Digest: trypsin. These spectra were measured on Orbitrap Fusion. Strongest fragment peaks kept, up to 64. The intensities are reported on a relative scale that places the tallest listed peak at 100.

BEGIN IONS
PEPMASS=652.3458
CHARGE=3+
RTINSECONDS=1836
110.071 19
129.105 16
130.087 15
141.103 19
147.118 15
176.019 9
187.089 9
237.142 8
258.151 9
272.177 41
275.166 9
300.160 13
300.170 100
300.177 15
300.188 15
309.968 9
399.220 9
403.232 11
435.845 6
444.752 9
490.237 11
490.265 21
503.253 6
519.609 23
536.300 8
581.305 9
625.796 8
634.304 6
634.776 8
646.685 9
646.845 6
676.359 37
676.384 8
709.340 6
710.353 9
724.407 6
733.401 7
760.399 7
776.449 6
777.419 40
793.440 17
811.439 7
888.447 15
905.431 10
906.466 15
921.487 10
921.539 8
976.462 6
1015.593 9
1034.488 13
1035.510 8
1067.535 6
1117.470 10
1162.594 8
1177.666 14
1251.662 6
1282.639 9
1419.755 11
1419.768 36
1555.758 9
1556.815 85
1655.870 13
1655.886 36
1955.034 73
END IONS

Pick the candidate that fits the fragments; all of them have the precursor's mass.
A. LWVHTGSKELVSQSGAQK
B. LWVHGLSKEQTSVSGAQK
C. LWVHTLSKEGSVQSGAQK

B, namely LWVHGLSKEQTSVSGAQK.

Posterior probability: 99%
Assigned peaks: {"immonium H": 110.07, "y1-NH3": 130.09, "y2-NH3": 258.15, "a2": 272.18, "y2": 275.17, "b2": 300.17, "y4": 403.23, "y5": 490.27, "y15³⁺": 519.61, "b4": 536.30, "b10-NH3²⁺": 581.31, "precursor-NH3³⁺": 646.69, "y7": 676.36, "b13²⁺": 733.40, "y8-NH3": 760.40, "y8": 777.42, "b7": 793.44, "y9-NH3": 888.45, "y17²⁺": 921.49, "b8": 921.54, "y11": 1162.59, "y14": 1419.76, "y15": 1556.82, "y16": 1655.87, "precursor": 1955.03}